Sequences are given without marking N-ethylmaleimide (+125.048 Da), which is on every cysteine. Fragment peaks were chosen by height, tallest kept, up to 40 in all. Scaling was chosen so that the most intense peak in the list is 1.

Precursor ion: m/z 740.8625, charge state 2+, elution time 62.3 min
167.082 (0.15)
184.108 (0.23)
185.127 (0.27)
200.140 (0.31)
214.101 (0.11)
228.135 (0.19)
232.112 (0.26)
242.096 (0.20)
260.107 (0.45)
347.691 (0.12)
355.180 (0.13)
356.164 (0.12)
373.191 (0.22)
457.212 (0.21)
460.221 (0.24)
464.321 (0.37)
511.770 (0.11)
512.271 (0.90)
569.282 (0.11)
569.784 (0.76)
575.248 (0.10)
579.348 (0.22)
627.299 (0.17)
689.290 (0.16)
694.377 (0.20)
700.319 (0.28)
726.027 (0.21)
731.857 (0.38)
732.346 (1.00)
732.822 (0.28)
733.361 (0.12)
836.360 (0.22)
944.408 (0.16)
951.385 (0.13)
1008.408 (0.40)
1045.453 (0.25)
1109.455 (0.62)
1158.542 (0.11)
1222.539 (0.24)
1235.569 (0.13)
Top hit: NLDDTIDDDR[Label:13C(6)15N(4)]LR[Label:13C(6)15N(4)]
Estimated confidence: secure
Modifications: a heavy SILAC label on R10 and a heavy SILAC label on R12
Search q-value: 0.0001
Protein: Polyadenylate-binding protein (pAbp, P21187)
Position in protein: 293-304
Taxon: Drosophila melanogaster
Order taken from the database: N1-L2, T5-D7, R10-L11
Matched peaks:
y1: 185.13
a2: 200.14
b2: 228.14
y3: 464.32
y8++: 512.27
y9++: 569.78
y4: 579.35
y10++: 627.30
y5: 694.38
prec-H2O++: 731.86
prec-NH3++: 732.35
y10-H2O: 1235.57

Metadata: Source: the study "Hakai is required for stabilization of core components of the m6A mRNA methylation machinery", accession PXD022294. Source organism: Drosophila melanogaster. The proteins had been digested by trypsin. Note that the data were acquired on Q Exactive Plus with HCD fragmentation.